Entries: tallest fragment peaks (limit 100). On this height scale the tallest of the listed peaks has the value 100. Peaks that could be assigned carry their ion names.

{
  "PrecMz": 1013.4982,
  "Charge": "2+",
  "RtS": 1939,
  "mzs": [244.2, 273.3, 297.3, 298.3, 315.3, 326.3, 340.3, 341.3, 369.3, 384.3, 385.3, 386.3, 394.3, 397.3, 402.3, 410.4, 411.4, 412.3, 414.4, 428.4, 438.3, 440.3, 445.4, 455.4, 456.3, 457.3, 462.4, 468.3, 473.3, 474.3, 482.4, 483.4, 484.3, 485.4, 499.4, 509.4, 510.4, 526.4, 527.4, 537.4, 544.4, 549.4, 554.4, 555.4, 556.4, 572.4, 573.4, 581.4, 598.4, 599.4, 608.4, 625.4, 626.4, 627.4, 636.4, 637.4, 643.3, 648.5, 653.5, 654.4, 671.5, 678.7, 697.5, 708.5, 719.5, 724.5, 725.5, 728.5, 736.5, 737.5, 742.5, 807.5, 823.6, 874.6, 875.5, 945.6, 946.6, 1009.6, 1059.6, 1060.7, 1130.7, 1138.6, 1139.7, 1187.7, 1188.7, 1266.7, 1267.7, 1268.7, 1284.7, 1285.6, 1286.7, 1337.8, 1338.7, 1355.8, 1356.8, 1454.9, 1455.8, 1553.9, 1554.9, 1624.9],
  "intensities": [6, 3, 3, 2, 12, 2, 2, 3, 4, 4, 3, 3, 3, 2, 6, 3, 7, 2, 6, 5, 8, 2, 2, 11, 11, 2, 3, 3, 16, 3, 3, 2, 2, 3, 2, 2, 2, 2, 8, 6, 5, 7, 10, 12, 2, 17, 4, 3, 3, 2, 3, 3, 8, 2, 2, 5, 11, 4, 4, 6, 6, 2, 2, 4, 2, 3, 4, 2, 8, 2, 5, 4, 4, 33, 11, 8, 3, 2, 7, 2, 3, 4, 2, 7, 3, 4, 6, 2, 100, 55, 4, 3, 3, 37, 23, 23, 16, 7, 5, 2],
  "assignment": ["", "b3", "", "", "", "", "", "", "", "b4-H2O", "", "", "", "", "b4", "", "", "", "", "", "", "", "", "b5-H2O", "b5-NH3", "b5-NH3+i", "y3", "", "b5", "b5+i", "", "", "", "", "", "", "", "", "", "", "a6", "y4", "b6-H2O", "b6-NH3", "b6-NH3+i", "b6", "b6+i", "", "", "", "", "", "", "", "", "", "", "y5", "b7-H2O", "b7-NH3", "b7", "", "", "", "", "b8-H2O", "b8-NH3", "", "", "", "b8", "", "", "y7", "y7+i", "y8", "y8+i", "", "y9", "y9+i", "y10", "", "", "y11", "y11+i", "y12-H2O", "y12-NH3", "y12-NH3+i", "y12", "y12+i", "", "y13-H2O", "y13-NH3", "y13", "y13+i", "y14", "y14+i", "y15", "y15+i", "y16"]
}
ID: SANEAVVAPGANAPEVSWEK
Confidence: confident, 99%
Mods: none | Calculated monoisotopic mass: 2024.9803 Da | Precursor error: +0.7 ppm | Share of listed intensity explained: 72% | Bonds covered: 14 of 19

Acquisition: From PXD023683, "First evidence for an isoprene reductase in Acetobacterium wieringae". Experimental condition: organism: enrichment culture (Acetobacterium wieringae and Comamonas sp.); material: cells; medium: H2/bicarbonate minimal medium; treatment: no isoprene; time: 10 days. The proteins were cleaved with trypsin. Fragmentation: HCD; instrument: Orbitrap Fusion Lumos. The fragment scans are low resolution (about ±0.5 m/z).